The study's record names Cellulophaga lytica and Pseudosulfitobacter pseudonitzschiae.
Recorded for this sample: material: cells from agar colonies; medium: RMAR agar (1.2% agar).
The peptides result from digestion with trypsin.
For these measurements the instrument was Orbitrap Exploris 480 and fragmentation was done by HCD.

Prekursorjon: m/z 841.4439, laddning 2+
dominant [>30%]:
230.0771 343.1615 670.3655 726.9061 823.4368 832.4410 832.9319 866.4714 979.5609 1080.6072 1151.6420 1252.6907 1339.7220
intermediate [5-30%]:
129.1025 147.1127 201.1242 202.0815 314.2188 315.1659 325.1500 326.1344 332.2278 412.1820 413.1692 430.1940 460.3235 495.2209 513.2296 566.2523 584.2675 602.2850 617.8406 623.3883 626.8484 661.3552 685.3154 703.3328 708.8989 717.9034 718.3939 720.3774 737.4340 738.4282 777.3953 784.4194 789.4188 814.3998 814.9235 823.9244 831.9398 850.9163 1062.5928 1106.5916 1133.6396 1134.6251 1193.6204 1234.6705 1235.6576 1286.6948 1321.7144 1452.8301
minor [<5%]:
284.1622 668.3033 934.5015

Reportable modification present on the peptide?
No, none to report.

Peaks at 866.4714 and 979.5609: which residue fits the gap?
The gap amounts to 113.0895; the matching residue is leucine or isoleucine (L/I) at residue mass 113.0841.

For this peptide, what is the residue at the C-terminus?
Lysine (K).

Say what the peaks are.
b2 = 230.0771, y12 = 1339.7220, y9 = 1080.6072, b3 = 343.1615, y11 = 1252.6907, y10 = 1151.6420, prec-NH3(2+) = 832.9319, y7 = 866.4714, y13(2+) = 726.9061, prec-H2O(2+) = 832.4410, y8 = 979.5609, y12(2+) = 670.3655, y6 = 737.4340, y3 = 332.2278, b4 = 430.1940, y4 = 460.3235, b4-H2O = 412.1820, a2 = 202.0815, y11(2+) = 626.8484, b5-H2O = 513.2296, b6-H2O = 584.2675, y5 = 623.3883, y1 = 147.1127, y1-H2O = 129.1025, y14(2+) = 784.4194, a3 = 315.1659, b3-NH3 = 326.1344, b7-H2O = 685.3154, y12-H2O = 1321.7144, y9-H2O = 1062.5928, y11-H2O(2+) = 617.8406, y13-H2O(2+) = 717.9034, b3-H2O = 325.1500, y3-H2O = 314.2188, internal LS = 201.1242, b7 = 703.3328, b4-NH3 = 413.1692, y11-NH3 = 1235.6576, y11-H2O = 1234.6705, y12-H2O(2+) = 661.3552, y10-H2O = 1133.6396, y10-NH3 = 1134.6251, y13-NH3(2+) = 718.3939

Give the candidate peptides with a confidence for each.
NDLSTATLENYKGKK - confident